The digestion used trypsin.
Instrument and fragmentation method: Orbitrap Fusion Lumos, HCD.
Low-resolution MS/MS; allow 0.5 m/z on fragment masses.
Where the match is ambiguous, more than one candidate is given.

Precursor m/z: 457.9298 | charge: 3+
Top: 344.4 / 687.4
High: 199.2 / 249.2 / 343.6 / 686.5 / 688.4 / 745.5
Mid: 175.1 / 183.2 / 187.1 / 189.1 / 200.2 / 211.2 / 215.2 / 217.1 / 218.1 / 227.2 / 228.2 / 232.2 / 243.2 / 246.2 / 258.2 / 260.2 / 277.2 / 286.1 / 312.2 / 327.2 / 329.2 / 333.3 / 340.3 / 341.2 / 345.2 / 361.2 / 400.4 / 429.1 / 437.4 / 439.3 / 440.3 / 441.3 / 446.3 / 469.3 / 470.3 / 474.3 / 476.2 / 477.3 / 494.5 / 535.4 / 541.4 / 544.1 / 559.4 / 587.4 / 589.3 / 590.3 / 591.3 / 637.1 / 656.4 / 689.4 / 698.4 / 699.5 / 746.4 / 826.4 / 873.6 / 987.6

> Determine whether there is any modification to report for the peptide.
Negative.

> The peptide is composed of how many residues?
Residue count: 12.

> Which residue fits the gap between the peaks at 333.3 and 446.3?
The spacing of 113.0 matches leucine or isoleucine (L/I), whose residue mass is 113.1.

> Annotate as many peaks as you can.
y1 +R 175.1, y2 +G 232.2, y3 +T 333.3, y4 +L 446.3, y5 +I 559.4, y6²⁺ +E 344.4, y7 +G 745.5, y8 +K 873.6, y8²⁺ 437.4, y9 +N 987.6, y9²⁺ 494.5, y10²⁺ +V 544.1, y11²⁺ +W 637.1, b2 +VW 286.1, y2-NH3 215.2, y5-H2O 541.4, b11-H2O²⁺ 590.3, a2 258.2, y7+i 746.4

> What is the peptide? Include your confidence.
VWVNKGEILTGR - confident

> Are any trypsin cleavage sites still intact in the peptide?
The enzyme failed to cut after K5, giving a count of 1.

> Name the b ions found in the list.
b2.

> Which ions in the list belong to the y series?
y1, y2, y3, y4, y5, y6, y7, y8, y9, y10 and y11.